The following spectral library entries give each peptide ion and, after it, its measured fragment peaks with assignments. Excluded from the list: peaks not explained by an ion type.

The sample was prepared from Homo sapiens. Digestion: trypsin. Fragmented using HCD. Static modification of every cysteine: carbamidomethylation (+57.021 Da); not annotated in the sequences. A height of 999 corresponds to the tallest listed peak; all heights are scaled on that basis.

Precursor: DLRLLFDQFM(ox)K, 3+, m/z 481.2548
(120.081 999) [immonium F]
(129.102 141) [y1-H2O]
(130.086 88) [y1-NH3]
(147.113 140) [y1]
(201.123 242) [a2]
(230.149 71) [y2-CH4SO]
(235.107 30) [FD-CO internal]
(244.093 105) [DQ internal]
(263.102 131) [FD internal]
(270.192 50) [LR internal]
(276.136 60) [y2-H2O]
(294.148 165) [y2]
(295.111 50) [FM(ox) internal]
(377.218 136) [y3-CH4SO]
(383.276 52) [LRL internal]
(385.219 393) [b3]
(391.161 89) [FDQ internal]
(441.216 235) [y3]
(470.307 149) [a4]
(496.360 122) [LRLL internal]
(498.303 520) [b4]
(505.277 65) [y4-CH4SO]
(551.266 67) [y4-H2O]
(552.250 219) [y4-NH3]
(569.274 146) [y4]
(583.392 203) [a5]
(611.387 928) [b5]
(620.303 249) [y5-CH4SO]
(667.279 46) [y5-NH3]
(684.301 322) [y5]
(730.461 69) [a6]
(758.455 149) [b6]
(767.369 146) [y6-CH4SO]
(831.371 135) [y6]
(873.480 101) [b7]
Estimated confidence: 0.99